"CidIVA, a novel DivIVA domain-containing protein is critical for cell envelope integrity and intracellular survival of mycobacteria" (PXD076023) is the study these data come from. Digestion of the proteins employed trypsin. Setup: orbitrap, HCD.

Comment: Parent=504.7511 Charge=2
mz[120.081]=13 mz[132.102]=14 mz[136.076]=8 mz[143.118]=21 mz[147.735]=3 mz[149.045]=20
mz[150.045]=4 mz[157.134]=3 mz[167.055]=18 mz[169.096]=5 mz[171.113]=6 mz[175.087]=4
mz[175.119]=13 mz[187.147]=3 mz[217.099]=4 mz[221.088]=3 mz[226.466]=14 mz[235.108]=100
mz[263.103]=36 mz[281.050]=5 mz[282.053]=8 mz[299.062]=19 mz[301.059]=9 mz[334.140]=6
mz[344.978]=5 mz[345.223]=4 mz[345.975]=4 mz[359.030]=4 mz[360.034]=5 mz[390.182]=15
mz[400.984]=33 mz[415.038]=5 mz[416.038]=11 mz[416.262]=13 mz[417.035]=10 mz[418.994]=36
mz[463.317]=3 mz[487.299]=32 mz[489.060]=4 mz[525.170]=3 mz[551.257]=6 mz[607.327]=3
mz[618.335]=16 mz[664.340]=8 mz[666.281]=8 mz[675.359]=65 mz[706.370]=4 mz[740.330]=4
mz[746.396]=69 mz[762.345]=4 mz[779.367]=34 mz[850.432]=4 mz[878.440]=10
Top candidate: DFAGMAAAVR (99%)
Molecular formula: C43H69N13O13S; Theoretical neutral mass: 1007.4859 Da; Mass error: +1.8 ppm; Backbone bonds with an ion: 7 of 9; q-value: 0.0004; Observed mass: 1007.488 Da
Peak identities:
120.081  imm F
143.118  int(AV-CO)
171.113  int(AV)
175.119  y1
235.108  a2
263.103  b2
334.140  b3
345.223  y3
416.262  y4
487.299  y5
618.335  y6
675.359  y7
746.396  y8